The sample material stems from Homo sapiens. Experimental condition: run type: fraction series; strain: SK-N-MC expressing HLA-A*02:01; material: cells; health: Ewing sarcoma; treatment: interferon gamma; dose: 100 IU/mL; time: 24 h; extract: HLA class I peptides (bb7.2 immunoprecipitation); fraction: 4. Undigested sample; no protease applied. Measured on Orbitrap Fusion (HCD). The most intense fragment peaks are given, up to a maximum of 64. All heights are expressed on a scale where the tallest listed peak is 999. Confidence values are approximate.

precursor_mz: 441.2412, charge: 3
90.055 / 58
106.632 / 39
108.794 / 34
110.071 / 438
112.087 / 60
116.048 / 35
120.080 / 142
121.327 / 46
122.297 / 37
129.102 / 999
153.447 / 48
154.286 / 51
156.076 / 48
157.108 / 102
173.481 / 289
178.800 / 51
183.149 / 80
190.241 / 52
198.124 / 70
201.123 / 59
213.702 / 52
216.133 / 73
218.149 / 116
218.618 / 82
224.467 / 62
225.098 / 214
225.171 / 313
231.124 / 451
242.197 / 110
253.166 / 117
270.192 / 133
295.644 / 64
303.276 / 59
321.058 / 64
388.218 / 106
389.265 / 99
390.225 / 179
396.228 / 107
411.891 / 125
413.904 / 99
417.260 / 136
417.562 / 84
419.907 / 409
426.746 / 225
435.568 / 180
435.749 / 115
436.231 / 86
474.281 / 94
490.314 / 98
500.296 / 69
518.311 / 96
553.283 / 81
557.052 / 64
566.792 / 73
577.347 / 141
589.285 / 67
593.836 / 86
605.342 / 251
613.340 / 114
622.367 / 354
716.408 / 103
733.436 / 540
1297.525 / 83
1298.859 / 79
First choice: RLFTSKHSM(+15.99)KA
Probability correct: 99%
PTMs: oxidation on M9
Monoisotopic mass: 1320.6972 Da
Error: +3.4 ppm
Share of listed intensity explained: 43%
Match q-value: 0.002
Protein match: Zinc finger protein ZXDC (ZXDC, Q2QGD7)
Precursor neutral mass: 1320.702 Da
Residues the ladder does not order: R1-L2, S8-M9
Fragment matches:
| m/z | ion |
|---|---|
| 733.44 | b6 |
| 110.07 | imm(H) |
| 419.91 | p-CH4SO(3+) |
| 605.34 | b5 |
| 426.75 | b7-H2O(2+) |
| 435.57 | p-NH3(3+) |
| 120.08 | imm(F) |
| 577.35 | a5 |
| 417.26 | b3 |
| 270.19 | b2 |
| 253.17 | b2-NH3 |
| 218.15 | y2 |
| 435.75 | b7(2+) |
| 242.20 | a2 |
| 388.22 | y4-CH4SO |
| 716.41 | b6-NH3 |
| 389.27 | a3 |
| 490.31 | a4 |
| 518.31 | b4 |
| 500.30 | b4-H2O |
| 589.29 | y5 |
| 112.09 | imm(R-NH3) |
| 201.12 | y2-NH3 |
| 90.06 | y1 |